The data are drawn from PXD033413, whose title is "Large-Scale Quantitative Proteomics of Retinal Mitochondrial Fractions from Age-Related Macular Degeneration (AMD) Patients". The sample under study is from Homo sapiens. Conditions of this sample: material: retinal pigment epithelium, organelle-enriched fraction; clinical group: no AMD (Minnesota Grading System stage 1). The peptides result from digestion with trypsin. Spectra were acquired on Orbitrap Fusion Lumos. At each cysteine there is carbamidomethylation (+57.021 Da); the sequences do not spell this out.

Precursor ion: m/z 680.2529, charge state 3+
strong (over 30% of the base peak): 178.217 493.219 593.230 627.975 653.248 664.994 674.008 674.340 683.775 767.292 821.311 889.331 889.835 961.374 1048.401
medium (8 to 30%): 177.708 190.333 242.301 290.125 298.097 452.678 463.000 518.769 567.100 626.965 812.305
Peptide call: TCHCNGNFSGHNCGTCR - very strong
Modifications: only the fixed ones | Chemical formula: C76H115N31O28S4 | Calculated monoisotopic mass: 2037.7411 Da | Explained intensity: 44% | Protein: 5,6-dihydroxyindole-2-carboxylic acid oxidase (TYRP1, P17643) | Protein's organism: Homo sapiens | Stretches of unproven order: T1-C2, H3-N5, G6-F8, G14-R17
Identified fragments: 452.678 y7²⁺; 493.219 y4; 593.230 y15³⁺; 653.248 y5; 683.775 y12²⁺; 767.292 y6; 812.305 y14-NH3²⁺; 889.331 y15²⁺; 889.835 y15²⁺ 13C; 961.374 y8; 1048.401 y9